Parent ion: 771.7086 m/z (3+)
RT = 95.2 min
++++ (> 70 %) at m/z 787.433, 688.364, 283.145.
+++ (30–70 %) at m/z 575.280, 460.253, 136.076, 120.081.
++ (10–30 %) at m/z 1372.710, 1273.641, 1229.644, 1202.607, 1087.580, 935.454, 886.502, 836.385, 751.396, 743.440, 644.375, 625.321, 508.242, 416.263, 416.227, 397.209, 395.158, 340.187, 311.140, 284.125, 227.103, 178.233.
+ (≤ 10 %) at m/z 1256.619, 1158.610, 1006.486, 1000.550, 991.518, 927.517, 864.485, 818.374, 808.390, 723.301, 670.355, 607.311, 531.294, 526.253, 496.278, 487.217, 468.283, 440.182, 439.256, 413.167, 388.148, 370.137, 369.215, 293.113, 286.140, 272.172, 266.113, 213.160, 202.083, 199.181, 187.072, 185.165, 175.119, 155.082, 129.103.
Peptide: FYEGPELVADSNVVLDTTM[+57.0215]R - 0.20 or FYEGPELVADSNVVLD[+57.0215]TTMR - 0.15
Neutral mass: 2312.104 Da
Labelled peaks (best match):
283.15  y4 2+
136.08  Imm-Y
120.08  Imm-F
311.14  b2
836.39  b7
340.19  int PEL
284.13  int EGP
935.45  b8
397.21  int GPEL
625.32  y17 3+
991.52  y8
723.30  b6
175.12  y1
286.14  int VAD
440.18  b3
413.17  int EGPE
818.37  b7-H2O
439.26  int PELV
1006.49  b9
808.39  a7
266.11  int EGP-H2O
388.15  int ADSN

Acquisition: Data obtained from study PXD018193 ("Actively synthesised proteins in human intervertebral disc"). Organism: Homo sapiens. Recorded for this sample: material: nucleus pulposus; treatment: ex vivo explant culture with heavy arginine and lysine in hypoxia (1% oxygen); time: 7 days; medium: arginine- and lysine-free alpha-MEM with 10% dialysed FBS, Arg6 and Lys4. Cleaved with trypsin. Measured on Orbitrap Fusion Lumos (HCD).